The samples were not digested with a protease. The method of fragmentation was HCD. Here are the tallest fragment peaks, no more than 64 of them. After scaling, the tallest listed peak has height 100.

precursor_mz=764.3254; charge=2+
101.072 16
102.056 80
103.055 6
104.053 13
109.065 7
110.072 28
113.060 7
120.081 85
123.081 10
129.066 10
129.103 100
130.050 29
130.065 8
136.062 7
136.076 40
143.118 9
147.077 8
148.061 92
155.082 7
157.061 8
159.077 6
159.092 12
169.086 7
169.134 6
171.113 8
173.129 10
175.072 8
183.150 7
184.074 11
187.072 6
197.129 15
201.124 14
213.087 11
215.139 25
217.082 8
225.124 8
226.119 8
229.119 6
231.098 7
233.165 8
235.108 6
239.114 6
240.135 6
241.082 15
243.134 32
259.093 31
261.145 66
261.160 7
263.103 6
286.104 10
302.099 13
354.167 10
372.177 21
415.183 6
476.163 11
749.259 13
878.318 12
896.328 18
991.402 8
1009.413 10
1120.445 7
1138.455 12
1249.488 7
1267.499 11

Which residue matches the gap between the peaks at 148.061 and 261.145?
The gap equals 113.084 and corresponds to leucine or isoleucine (L/I), which has a residue mass of 113.084.

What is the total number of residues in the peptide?
14 amino acid residues.

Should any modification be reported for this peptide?
No, none to report.

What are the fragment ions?
y1 148.061, y2 261.145, b2 175.072, b5 476.163, b8 749.259, b9 896.328, b10 1009.413, b11 1138.455, b12 1267.499, y1-H2O 130.050, y2-H2O 243.134, y3-H2O 372.177, b2-H2O 157.061, b3-H2O 286.104, b9-H2O 878.318, b10-H2O 991.402, b11-H2O 1120.445, b12-H2O 1249.488, a2 147.077, int SA 159.077, int EG 187.072, int SE 217.082, int EE-CO 231.098, int FL-CO 233.165, int DF-CO 235.108, int EE-H2O 241.082, int EE 259.093, int FL 261.160, int DF 263.103, int EGD 302.099, imm E 102.056, imm F 120.081

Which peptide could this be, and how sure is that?
SSEGDSADFLEELE
Probability correct: 99%
Could also be: none in contention

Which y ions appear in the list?
y1 and y2.